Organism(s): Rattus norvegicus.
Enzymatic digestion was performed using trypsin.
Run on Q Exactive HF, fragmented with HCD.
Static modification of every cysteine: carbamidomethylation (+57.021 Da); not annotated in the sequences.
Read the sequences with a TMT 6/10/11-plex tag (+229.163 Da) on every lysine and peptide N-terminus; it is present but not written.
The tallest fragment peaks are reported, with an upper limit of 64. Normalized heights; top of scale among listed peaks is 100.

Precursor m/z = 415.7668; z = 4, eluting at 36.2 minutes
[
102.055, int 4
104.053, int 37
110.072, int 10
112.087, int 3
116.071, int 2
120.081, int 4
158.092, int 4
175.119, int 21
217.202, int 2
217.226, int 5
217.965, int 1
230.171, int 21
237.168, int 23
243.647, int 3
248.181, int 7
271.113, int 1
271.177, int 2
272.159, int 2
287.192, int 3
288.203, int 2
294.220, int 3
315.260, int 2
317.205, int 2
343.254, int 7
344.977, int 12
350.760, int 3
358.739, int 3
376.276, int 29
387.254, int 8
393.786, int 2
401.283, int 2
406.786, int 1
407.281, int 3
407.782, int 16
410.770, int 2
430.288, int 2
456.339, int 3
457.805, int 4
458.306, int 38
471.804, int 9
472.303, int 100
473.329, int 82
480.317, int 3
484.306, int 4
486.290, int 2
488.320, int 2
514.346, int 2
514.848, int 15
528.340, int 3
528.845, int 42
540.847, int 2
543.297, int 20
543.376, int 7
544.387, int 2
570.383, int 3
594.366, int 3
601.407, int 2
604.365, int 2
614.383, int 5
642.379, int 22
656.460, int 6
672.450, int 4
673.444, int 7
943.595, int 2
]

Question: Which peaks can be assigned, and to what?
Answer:
* 102.055 = Imm-E
* 104.053 = Imm-M
* 230.171 = cleaved tag
* 237.168 = y2²⁺
* 294.220 = b1²⁺
* 350.760 = b2²⁺
* 376.276 = y1
* 407.782 = b3²⁺
* 472.303 = b4²⁺
* 473.329 = y2
* 528.845 = b5²⁺
* 594.366 = b6²⁺
* 604.365 = y3
* 943.595 = b4

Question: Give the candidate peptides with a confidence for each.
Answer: KINELMPK (confidence 99%)

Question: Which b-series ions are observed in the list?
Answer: b1, b2, b3, b4, b5 and b6.